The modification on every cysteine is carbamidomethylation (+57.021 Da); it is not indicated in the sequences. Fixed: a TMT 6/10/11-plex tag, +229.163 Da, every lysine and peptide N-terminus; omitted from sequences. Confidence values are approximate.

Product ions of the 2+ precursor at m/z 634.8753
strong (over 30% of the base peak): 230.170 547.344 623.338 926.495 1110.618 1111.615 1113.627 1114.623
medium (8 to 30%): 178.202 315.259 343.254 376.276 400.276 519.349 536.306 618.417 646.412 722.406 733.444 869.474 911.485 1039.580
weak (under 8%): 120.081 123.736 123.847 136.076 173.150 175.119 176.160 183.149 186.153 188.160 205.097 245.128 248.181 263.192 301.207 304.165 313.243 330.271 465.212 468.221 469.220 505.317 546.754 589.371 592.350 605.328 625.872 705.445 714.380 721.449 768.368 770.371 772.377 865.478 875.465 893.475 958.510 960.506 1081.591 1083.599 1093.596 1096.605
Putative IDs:
1) LGFVSCK	99%
Modified residues: only the fixed ones; Theoretical neutral mass: 1267.7364 Da; Error: -0.3 ppm; Explained intensity: 57%; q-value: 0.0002; Protein match: Tyrosine--tRNA ligase, cytoplasmic (Yars1, Q91WQ3)
Annotated peaks: tag ion at 230.170; y6 at 926.495; y3 at 623.338; b3 at 547.344; y1 at 376.276; b4 at 646.412; b1 at 343.254; a1 at 315.259; b2 at 400.276; y4 at 722.406; a3 at 519.349; y2 at 536.306; y5 at 869.474; b5 at 733.444; a4 at 618.417; a6 at 865.478; b6 at 893.475; imm F at 120.081; parent-H2O^2+ at 625.872; a5 at 705.445; y3-H2O at 605.328; int(GF) at 205.097; b6-H2O at 875.465; int(GFV) at 304.165

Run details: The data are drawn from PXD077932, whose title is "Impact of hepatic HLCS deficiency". Species: Mus musculus. Sample details: run type: fraction series; material: liver; genotype: Hlcs floxed; time: 24 h fasted; tmt mix: eGFP-injected control and iCre-injected Hlcs liver knockout; fraction: 24. The sample was digested using trypsin. The instrument in this experiment was Orbitrap Fusion Lumos; ions were fragmented by HCD.